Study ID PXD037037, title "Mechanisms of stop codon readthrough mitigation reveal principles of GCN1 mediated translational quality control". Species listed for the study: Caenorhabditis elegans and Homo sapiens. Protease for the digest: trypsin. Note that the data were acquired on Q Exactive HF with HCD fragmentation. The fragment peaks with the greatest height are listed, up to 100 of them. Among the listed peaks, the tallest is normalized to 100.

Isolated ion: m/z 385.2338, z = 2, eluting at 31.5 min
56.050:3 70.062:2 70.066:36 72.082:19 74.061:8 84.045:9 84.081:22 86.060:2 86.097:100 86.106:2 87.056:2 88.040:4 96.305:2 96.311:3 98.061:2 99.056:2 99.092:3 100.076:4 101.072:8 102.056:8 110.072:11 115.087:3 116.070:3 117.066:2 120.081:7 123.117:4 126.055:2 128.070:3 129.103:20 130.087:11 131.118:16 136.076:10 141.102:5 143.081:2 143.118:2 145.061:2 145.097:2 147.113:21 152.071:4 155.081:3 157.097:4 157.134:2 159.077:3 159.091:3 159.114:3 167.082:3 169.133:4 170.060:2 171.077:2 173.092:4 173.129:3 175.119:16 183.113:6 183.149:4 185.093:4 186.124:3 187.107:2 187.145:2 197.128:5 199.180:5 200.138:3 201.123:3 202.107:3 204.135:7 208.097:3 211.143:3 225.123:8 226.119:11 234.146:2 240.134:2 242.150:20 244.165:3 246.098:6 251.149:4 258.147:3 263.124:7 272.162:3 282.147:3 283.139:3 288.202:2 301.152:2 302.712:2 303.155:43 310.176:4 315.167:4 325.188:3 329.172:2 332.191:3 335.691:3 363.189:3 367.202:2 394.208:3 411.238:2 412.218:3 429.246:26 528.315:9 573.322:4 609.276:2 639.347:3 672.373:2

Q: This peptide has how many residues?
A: The peptide is 7 residues long.

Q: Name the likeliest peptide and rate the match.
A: LQVPQGK
Confidence: secure

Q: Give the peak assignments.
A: 86.10: Imm-L/I | 70.07: Imm-P | 429.25: y4+ | 84.08: Imm-K-NH3 | 147.11: y1+ | 242.15: b2+ | 129.10: y1-H2O+ | 72.08: Imm-V | 130.09: y1-NH3+ | 84.05: Imm-Q-NH3 | 528.32: y5+ | 225.12: b2-NH3+ | 101.07: Imm-Q | 204.14: y2+ | 315.17: y3-NH3+ | 639.35: y6-NH3+ | 332.19: y3+ | 186.12: y2-H2O+ | 283.14: int(PQG) | 325.19: int(QVP) | 412.22: y4-NH3+ | 187.11: y2-NH3+ | 411.24: y4-H2O+

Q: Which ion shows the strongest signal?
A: The peak at m/z 86.097 comes from Imm-L/I, that is, the immonium ion of leucine or isoleucine.